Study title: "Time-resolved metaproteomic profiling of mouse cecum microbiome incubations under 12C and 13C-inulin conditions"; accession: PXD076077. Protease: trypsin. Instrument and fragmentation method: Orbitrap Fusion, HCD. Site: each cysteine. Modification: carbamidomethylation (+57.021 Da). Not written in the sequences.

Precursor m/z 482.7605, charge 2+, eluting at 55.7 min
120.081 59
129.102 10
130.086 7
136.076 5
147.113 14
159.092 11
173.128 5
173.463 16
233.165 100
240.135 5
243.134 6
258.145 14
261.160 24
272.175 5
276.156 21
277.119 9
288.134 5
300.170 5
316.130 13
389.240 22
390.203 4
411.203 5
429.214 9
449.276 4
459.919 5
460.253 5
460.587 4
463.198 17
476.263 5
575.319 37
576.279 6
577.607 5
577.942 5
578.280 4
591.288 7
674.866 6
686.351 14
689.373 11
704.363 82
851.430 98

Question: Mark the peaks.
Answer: 233.165 (a2); 851.430 (y6); 704.363 (y5); 120.081 (immonium F); 575.319 (y4); 261.160 (b2); 389.240 (y3); 276.156 (y2); 463.198 (internal FEW); 147.113 (y1); 258.145 (y2-18); 686.351 (y5-18); 316.130 (internal EW); 689.373 (b5); 159.092 (immonium W); 129.102 (y1-18); 277.119 (internal FE); 429.214 (internal EWL); 130.086 (y1-17); 243.134 (internal LE); 576.279 (b4); 272.175 (internal WL-28); 411.203 (internal EWL-18); 288.134 (internal EW-28); 300.170 (internal WL); 390.203 (b3)

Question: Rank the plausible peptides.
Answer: IFEWLEK
ID confidence: high

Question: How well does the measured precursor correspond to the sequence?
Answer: A theoretical m/z of 482.7606 puts the error at -0.1 ppm.

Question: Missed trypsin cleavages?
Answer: None.